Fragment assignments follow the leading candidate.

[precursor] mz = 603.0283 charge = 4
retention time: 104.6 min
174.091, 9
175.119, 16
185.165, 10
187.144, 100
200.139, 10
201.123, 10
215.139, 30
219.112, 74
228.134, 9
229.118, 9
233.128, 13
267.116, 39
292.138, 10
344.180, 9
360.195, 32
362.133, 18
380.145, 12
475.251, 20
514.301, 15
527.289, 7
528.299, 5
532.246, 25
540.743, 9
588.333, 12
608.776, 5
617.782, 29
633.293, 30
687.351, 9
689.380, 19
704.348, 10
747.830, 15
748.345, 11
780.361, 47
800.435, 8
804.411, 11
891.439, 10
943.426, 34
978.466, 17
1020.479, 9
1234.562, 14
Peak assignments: y1 = 175.119, a2 = 267.116, int(PGH) = 292.138, y4 = 360.195, int(DTY-H2O) = 362.133, int(DTY) = 380.145, y6 = 532.246, y10++ = 540.743, y12-H2O++ = 608.776, y12++ = 617.782, y7 = 633.293, y14++ = 747.830, y8 = 780.361, y9 = 943.426, y12 = 1234.562
Top hit: YMDTYLKPYPGHYFTGDGAGR
Reliability: 0.90
Formula: C111H153N27O32S; Calculated monoisotopic mass: 2408.0896 Da; Mass error: -2.3 ppm; Intensity explained: 43%; Backbone bonds with an ion: 9 of 20; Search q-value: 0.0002; Protein: Acetyl-coenzyme A synthetase 2 (ACS2, P52910); Location: 500-520; Protein's organism: Saccharomyces cerevisiae; Order not fixed by the main ion series: Y1-K7, P8-Y9, P10-G11, G16-D17, G18-G20

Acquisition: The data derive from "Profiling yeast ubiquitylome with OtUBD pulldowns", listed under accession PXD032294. Sample from Saccharomyces cerevisiae. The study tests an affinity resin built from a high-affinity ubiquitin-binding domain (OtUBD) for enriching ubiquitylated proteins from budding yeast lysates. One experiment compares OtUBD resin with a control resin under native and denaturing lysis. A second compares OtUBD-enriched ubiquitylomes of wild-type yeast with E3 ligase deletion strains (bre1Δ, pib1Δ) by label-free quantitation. Conditions of this sample: material: whole cell lysate, affinity pulldown eluate; medium: YPD; time: mid-exponential phase. Peptides were generated by digestion with trypsin. Measured on Q Exactive.